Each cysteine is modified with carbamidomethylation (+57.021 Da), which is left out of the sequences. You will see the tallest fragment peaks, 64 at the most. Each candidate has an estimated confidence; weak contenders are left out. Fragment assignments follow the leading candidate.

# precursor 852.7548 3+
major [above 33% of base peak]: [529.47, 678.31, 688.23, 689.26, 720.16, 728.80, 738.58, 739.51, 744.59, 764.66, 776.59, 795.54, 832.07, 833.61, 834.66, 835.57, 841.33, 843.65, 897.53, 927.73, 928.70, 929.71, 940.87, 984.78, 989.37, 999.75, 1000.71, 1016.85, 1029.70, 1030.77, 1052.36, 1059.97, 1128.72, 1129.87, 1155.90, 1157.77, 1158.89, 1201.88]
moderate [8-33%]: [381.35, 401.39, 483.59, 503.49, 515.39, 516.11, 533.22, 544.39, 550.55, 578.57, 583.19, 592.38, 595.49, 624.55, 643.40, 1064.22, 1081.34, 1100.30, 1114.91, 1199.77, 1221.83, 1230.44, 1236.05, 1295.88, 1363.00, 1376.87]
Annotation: y_3-H2O = 381.35 | y_9(2+) = 515.39 | b_13(2+) = 728.80 | b_14(2+) = 764.66 | y_9 = 1029.70 | y_9 iso1 = 1030.77 | b_21(2+) = 1129.87 | y_11 = 1157.77 | y_11 iso1 = 1158.89
Top hit: TQYSFSDDQTLLGAPSGFEITIR[Label:13C(6)15N(4)]
Probability: 60%
Not ruled out: none in contention
Neutral mass: 2555.243 Da

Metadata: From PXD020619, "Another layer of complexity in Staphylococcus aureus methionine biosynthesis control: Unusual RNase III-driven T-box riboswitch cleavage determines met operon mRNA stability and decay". The biological material was derived from Staphylococcus aureus subsp. aureus str. Newman. The sample: strain: Newman; material: cells; medium: chemically defined medium without methionine; treatment: methionine addition after methionine deprivation; dose: 10 mM methionine. The protein sample was treated with trypsin for digestion. Fragment masses are of low resolution, good to about 0.5 m/z.